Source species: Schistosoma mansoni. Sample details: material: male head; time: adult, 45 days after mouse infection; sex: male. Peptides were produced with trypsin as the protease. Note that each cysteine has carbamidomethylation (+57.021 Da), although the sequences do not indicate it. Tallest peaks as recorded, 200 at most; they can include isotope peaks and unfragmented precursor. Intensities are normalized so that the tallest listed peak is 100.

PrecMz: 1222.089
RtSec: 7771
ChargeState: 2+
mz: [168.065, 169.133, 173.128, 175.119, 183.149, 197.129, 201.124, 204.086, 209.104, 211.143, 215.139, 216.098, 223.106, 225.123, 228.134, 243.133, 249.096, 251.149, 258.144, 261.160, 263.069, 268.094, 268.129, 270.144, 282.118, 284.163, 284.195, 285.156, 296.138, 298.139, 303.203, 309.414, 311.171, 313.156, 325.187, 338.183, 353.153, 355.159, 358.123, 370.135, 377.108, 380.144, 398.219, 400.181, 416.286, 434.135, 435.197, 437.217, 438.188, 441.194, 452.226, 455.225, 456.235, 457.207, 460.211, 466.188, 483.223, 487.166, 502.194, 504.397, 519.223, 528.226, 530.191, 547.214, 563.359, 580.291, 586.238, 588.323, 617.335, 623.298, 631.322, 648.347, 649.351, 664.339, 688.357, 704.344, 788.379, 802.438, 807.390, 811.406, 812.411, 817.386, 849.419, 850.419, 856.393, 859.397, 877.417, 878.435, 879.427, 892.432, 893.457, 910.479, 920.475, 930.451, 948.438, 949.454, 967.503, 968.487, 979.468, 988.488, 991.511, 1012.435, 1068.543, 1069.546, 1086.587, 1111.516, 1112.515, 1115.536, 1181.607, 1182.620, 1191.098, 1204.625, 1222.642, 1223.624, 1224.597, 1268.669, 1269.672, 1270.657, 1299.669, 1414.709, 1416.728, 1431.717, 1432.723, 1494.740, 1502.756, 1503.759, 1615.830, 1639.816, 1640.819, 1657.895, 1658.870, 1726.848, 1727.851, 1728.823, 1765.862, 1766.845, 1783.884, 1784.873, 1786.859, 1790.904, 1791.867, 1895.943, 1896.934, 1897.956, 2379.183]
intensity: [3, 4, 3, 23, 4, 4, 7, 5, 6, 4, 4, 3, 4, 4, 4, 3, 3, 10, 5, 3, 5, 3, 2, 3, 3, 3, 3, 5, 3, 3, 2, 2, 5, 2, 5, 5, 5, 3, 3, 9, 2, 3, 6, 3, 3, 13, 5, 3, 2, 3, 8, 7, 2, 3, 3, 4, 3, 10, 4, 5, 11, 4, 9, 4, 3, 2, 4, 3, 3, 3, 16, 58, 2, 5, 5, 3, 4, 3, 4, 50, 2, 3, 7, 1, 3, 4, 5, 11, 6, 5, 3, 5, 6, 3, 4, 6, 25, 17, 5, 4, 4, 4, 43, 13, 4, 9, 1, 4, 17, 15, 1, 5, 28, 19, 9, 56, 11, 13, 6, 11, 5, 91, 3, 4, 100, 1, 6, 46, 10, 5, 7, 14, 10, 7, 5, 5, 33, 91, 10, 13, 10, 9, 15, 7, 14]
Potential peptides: {"M[Oxidation]DNGLIGSHAYSLTGVYPVNYR": "99%"}
Modifications: oxidation on M1 | Explained intensity: 60% | Cleavages seen: 19 of 21 | Order not fixed by the main ion series: M1-D2, P18-V19
Peaks accounted for: 169.133 internal PV-CO | 173.128 internal SL-CO | 175.119 y1 | 197.129 internal PV | 201.124 internal SL | 209.104 internal HA | 215.139 internal LT | 258.144 internal IGS | 263.069 b2 | 282.118 internal GSH | 284.195 internal GLI | 285.156 internal NGL | 311.171 internal PVN | 338.183 y2 | 353.153 internal GSHA | 370.135 b4-CH4SO | 377.108 b3 | 400.181 internal DNGL | 434.135 b4 | 435.197 y3-NH3 | 452.226 y3 | 519.223 a5 | 530.191 b5-NH3 | 547.214 b5 | 631.322 y5-NH3 | 648.347 y5 | 649.351 y5 13C | 811.406 y6 | 812.411 y6 13C | 877.417 b9-CH4SO | 892.432 y16++ | 893.457 y7-NH3 | 910.479 y7 | 967.503 y8 | 1012.435 b10 | 1068.543 y9 | 1069.546 y9 13C | 1111.516 b11-CH4SO | 1112.515 b11-CH4SO 13C | 1181.607 y10 | 1182.620 y10 13C | 1268.669 y11 | 1269.672 y11 13C | 1414.709 y12-NH3 | 1431.717 y12 | 1432.723 y12 13C | 1502.756 y13 | 1503.759 y13 13C | 1639.816 y14 | 1640.819 y14 13C | 1726.848 y15 | 1727.851 y15 13C | 1765.862 y16-H2O | 1783.884 y16 | 1896.934 y17